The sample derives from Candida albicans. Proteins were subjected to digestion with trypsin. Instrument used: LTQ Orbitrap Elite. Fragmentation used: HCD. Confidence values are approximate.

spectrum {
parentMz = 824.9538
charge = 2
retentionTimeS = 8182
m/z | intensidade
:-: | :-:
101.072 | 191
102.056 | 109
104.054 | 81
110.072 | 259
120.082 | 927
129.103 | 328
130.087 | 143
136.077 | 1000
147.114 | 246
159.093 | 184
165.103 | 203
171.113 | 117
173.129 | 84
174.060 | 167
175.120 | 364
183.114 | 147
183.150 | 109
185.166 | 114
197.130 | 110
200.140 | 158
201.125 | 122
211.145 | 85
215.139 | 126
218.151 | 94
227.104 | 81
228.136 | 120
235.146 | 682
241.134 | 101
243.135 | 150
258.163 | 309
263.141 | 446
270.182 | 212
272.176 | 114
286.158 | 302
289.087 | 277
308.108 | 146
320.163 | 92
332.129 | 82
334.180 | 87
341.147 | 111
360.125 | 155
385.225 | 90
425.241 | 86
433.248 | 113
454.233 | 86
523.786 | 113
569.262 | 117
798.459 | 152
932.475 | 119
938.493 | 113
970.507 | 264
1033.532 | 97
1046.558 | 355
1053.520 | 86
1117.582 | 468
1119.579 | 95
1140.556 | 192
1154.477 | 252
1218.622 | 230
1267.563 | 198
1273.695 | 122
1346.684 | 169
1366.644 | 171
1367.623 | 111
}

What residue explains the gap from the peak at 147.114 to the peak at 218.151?
That is a gap of 71.037, so it matches alanine (A) (residue mass 71.037).

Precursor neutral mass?
1647.893 Da, obtained as 2 × (m/z − 1.00728).

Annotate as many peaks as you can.
y1 (147.114) | y2 (218.151) | y9 (1046.558) | y9^2 (523.786) | y12 (1273.695) | b2 (263.141) | b4 (433.248) | y1-18 (129.103) | y1-17 (130.087) | y2-18 (200.140) | y2-17 (201.125) | y8-17 (932.475) | a2 (235.146) | internal GVA (228.136) | internal VLG (270.182) | internal PEN (341.147) | internal PENL (454.233) | internal PENLD (569.262) | Imm-E (102.056) | Imm-F (120.082) | Imm-Y (136.077)

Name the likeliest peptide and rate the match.
YVLGVAPENLDLFAK
Estimated probability: 99%

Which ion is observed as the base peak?
That's Imm-Y at m/z 136.077, in other words the immonium ion of tyrosine.